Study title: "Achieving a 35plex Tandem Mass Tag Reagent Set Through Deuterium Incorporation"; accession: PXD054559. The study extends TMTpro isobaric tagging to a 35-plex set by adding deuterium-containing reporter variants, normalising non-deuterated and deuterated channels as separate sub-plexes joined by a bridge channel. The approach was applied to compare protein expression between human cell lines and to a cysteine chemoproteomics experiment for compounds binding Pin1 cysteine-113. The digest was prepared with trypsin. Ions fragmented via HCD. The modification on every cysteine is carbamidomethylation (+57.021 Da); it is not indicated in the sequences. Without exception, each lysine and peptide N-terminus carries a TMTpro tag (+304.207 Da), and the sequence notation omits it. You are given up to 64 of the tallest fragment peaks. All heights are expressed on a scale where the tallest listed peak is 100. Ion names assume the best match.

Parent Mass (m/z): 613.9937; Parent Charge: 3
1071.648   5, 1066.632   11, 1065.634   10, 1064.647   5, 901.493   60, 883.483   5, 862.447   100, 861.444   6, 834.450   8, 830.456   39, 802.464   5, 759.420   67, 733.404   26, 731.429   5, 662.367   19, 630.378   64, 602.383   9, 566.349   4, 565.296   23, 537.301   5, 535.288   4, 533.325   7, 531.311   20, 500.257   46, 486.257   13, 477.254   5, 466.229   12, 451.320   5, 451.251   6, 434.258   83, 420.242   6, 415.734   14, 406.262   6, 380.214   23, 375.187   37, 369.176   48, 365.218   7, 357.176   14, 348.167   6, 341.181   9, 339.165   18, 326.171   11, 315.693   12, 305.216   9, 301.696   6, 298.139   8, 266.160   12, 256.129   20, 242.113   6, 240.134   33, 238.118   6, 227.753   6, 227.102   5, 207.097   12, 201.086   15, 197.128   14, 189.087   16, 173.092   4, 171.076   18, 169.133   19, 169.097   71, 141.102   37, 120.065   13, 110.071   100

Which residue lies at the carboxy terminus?
T (threonine).

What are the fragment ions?
120.065 y1, 207.097 y2, 375.187 y4, 434.258 b1, 531.311 b2, 630.378 b3, 759.420 b4, 830.456 b5, 901.493 b6, 189.087 y2-H2O, 357.176 y4-H2O, 883.483 b6-H2O, 406.262 a1, 602.383 a3, 731.429 a4, 802.464 a5, 238.118 internal-PAS-H2O, 240.134 internal-AAP, 256.129 internal-PAS, 298.139 internal-AEP, 326.171 internal-PVE, 365.218 internal-PVPA, 369.176 internal-EAAP, 466.229 internal-PAAEP, 565.296 internal-PVEAAP, 305.216 intact tag

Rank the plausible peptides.
EPVEAAPAAEPVPAST
How sure: confident

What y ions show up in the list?
y1, y2 and y4.

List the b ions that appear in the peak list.
b1, b2, b3, b4, b5 and b6.

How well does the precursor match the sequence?
The mass error is +0.3 ppm, as the calculated m/z is 613.9935.